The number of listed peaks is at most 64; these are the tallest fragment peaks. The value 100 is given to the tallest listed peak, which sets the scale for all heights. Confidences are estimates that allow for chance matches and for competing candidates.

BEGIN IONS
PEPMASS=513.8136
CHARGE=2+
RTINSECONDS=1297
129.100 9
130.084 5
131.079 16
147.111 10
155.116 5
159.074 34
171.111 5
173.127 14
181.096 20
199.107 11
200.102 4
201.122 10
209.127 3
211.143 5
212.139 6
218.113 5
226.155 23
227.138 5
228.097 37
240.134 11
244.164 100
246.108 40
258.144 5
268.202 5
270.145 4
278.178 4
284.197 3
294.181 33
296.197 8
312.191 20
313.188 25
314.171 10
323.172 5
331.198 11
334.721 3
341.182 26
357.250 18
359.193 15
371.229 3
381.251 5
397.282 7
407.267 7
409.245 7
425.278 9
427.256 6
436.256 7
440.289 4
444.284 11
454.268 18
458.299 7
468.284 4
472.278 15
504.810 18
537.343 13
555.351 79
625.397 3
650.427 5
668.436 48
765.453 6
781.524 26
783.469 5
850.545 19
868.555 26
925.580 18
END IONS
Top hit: TGSLLPTLPK
Match confidence: very high
Could also be: none in contention
Calculated monoisotopic mass: 1025.6121 Da
Precursor mass error: +0.5 ppm
Backbone bonds with an ion: 9 of 9
Order not shown by the fragments: none
Assigned peaks: y1 at 147.111 | y2 at 244.164 | y3 at 357.250 | y4 at 458.299 | y5 at 555.351 | y5^2+ at 278.178 | y6 at 668.436 | y6^2+ at 334.721 | y7 at 781.524 | y8 at 868.555 | y9 at 925.580 | b2 at 159.074 | b3 at 246.108 | b4 at 359.193 | b5 at 472.278 | b8 at 783.469 | y1-NH3 at 130.084 | y2-H2O at 226.155 | y2-NH3 at 227.138 | y4-H2O at 440.289 | y5-H2O at 537.343 | y6-H2O at 650.427 | y8-H2O at 850.545 | b3-H2O at 228.097 | b4-H2O at 341.182 | b5-H2O at 454.268 | b8-H2O at 765.453 | a2 at 131.079 | a3 at 218.113 | a4 at 331.198 | a5 at 444.284 | prec-H2O^2+ at 504.810 | internal PT-CO at 171.111 | internal SL-CO at 173.127 | internal PT-H2O at 181.096 | internal PT at 199.107 | internal SL at 201.122 | internal LP at 211.143 | internal GSL-H2O at 240.134 | internal GSL at 258.144 | internal LPT-H2O at 294.181 | internal LPT at 312.191 | internal GSLL at 371.229 | internal PTLP at 409.245 | internal LLPT at 425.278

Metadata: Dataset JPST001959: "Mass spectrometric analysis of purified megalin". The origin of the sample is Rattus rattus. Recorded for this sample: extract: purified megalin with co-purified proteins. The digest was prepared with trypsin. Run on TripleTOF 5600.